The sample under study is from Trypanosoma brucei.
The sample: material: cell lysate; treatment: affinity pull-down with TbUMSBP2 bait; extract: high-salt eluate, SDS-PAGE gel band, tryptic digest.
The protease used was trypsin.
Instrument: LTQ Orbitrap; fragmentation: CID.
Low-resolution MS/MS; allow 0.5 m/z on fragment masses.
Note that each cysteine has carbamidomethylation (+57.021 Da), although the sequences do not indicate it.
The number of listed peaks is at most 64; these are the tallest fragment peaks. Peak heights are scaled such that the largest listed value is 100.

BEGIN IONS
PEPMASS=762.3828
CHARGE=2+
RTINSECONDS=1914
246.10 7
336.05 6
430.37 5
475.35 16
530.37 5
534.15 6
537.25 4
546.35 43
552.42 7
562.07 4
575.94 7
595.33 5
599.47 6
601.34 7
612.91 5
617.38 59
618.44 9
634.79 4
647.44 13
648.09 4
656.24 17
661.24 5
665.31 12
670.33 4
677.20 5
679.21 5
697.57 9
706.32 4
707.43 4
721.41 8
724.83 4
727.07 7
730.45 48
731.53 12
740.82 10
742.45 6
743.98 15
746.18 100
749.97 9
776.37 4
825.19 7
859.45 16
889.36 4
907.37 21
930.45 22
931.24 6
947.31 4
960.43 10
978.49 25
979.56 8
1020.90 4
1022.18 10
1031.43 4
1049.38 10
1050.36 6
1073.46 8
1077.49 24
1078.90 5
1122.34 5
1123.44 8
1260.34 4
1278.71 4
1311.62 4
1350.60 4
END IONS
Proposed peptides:
* VLSM[Oxidation]FAEIAANDAR: 99%
Modifications: oxidation on M4; Calculated monoisotopic mass: 1522.7450 Da; Error: +4.0 ppm; Backbone bonds with an ion: 10 of 13; From protein: Lipophosphoglycan biosynthetic protein, putative (Tb03.28C22.1060, Q57W94); Protein positions: 393-406; Protein's organism: Trypanosoma brucei; Measured neutral mass: 1522.751 Da; Residues the ladder does not order: V1-L2, N11-D12, A13-R14
Explained peaks: {"617.38": "y6", "730.45": "y7", "546.35": "y5", "978.49": "b9", "1077.49": "y10", "930.45": "y9", "907.37": "b8", "656.24": "y12(2+)", "475.35": "y4", "859.45": "y8", "647.44": "b6-18 or y12-18(2+)", "731.53": "y7 13C", "665.31": "b6", "1049.38": "b10", "960.43": "b9-18", "618.44": "y6 13C", "979.56": "b9 13C", "246.10": "y2", "1050.36": "b10 13C", "612.91": "y11(2+)", "1311.62": "y12", "776.37": "b7-18", "889.36": "b8-18", "1278.71": "b12", "1031.43": "b10-18"}